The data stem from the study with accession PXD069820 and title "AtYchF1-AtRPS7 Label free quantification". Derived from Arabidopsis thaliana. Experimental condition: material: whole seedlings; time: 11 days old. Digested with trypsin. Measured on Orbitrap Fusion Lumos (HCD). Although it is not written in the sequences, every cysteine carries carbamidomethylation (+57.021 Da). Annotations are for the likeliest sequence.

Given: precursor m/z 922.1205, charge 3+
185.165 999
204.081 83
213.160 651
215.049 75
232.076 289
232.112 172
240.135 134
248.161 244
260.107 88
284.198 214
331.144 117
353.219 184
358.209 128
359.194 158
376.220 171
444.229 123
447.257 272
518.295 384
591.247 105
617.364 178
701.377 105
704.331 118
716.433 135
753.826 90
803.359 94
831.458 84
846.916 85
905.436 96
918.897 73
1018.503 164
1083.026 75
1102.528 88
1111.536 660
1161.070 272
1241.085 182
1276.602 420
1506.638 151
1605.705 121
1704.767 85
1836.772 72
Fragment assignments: y2 +TK 248.161 | y3 +Q 376.220 | y4 +A 447.257 | y5 +A 518.295 | y6 +V 617.364 | y7 +V 716.433 | y8 +D 831.458 | y16^2+ 846.916 | y19^2+ +TLE 1018.503 | y20^2+ +E 1083.026 | y21^2+ +G 1111.536 | y22^2+ +V 1161.070 | y23^2+ +C 1241.085 | y24^2+ +A 1276.602 | b2 +VI 213.160 | b3 +A 284.198 | b4 +C 444.229 | y3-H2O 358.209 | y3-NH3 359.194 | y21-H2O^2+ 1102.528 | a2 185.165 | internal AC-CO 204.081 | internal AC 232.076 | internal CV-CO 232.112 | internal CV 260.107 | internal ACV 331.144
Call: VIACVGETLEEREAGSTMDVVAAQTK
Est. probability: 99%
PTMs: only the fixed ones; Formula: C114H194N32O43S2; Calculated monoisotopic mass: 2763.3419 Da; Bond coverage: 14 of 25; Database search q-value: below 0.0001; Organism: Arabidopsis thaliana; Neutral mass: 2763.340 Da; Residues whose order the peaks leave open: V1-I2, T8-E10, E11-M18, T25-K26